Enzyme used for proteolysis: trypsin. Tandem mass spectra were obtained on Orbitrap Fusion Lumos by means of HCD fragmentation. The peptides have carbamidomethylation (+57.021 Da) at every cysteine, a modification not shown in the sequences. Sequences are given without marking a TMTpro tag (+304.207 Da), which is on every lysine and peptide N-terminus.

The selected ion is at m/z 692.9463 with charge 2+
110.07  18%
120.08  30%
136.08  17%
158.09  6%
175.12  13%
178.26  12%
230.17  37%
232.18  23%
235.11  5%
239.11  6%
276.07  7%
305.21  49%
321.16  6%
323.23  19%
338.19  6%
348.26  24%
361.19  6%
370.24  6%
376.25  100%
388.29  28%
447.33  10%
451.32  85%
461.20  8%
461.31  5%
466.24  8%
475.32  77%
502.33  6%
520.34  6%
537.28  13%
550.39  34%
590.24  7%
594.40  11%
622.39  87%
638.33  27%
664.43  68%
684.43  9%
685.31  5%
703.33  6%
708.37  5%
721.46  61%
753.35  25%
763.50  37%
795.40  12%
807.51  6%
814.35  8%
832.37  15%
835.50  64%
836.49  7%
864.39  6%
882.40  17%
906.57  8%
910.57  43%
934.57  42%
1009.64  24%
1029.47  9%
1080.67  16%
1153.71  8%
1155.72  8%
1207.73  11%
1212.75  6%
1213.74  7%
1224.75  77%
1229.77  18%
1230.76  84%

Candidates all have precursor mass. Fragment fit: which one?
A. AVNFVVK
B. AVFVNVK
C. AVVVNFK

B
Tally of matched b and y ions: 8 for A, 12 for B and 6 for C.

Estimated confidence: 99%
Assigned peaks: Imm-F at 120.08; whole tag at 305.21; a(1) at 348.26; internal FVN at 361.19; b(1) at 376.25; a(2) at 447.33; y(1) at 451.32; b(2) at 475.32; y(2) at 550.39; a(3) at 594.40; b(3) at 622.39; y(3) at 664.43; prec-NH3²⁺ at 684.43; b(4) at 721.46; y(4) at 763.50; a(5) at 807.51; b(5) at 835.50; a(6) at 906.57; y(5) at 910.57; b(6) at 934.57; y(6) at 1009.64